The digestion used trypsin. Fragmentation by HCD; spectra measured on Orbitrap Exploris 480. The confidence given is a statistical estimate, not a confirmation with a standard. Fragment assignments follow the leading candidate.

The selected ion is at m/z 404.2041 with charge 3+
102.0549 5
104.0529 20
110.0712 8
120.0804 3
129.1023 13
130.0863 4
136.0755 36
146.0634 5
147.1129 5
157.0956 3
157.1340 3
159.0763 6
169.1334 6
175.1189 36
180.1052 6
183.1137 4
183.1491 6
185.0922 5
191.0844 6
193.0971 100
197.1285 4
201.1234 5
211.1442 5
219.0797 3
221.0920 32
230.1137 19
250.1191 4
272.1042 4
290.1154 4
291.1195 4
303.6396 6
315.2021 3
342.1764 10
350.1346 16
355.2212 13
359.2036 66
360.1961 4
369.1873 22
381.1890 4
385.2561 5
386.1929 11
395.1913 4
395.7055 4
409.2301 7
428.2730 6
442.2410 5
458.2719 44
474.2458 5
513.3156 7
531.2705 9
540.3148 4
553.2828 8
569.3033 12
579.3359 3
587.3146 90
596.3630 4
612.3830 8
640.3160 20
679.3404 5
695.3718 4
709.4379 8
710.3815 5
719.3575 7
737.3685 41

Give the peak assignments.
104.0529: M immonium; 110.0712: H immonium; 175.1189: y1; 191.0844: a2; 219.0797: b2; 230.1137: SAA internal; 272.1042: b3-18; 290.1154: b3; 369.1873: y7(2+); 409.2301: y3; 553.2828: y5; 640.3160: y6; 719.3575: y7-18; 737.3685: y7

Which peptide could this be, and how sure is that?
{"MSAALPSGSPHR": "99%"}

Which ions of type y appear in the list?
y1, y3, y5, y6 and y7.